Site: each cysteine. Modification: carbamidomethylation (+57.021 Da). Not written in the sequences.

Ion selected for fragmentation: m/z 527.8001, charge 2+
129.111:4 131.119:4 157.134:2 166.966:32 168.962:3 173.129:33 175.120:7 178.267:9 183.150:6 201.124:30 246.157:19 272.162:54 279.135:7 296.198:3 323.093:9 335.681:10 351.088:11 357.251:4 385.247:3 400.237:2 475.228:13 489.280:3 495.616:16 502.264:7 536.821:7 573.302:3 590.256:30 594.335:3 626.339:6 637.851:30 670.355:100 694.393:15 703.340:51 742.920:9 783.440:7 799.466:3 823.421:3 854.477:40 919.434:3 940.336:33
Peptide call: TVALPAPTER (99%)
Mods: none
Calculated monoisotopic mass: 1053.5819 Da
Precursor mass error: +3.6 ppm
Share of listed intensity explained: 47%
Cleavages seen: 6 of 9
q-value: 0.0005
From protein: ADP/GDP-polyphosphate phosphotransferase (RHE_PC00203, Q2K1P7)
Location: 84-93
Taxon: Rhizobium etli
Order not shown by the fragments: T1-V2, P7-E9
Assignments: 173.129 -> a2, 175.120 -> y1, 201.124 -> b2, 272.162 -> b3, 335.681 -> y6 2+, 357.251 -> a4, 385.247 -> b4, 502.264 -> y4, 573.302 -> y5, 670.355 -> y6, 783.440 -> y7, 854.477 -> y8

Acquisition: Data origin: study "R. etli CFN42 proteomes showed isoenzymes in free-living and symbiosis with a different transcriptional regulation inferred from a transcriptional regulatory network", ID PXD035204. The sample material stems from Rhizobium etli CFN 42. Recorded for this sample: strain: CFN42; material: bacteroids from root nodules; setting: symbiosis with Phaseolus vulgaris; time: 18 days post-inoculation. The sample was digested using trypsin. MS instrument: LTQ | fragmentation: HCD.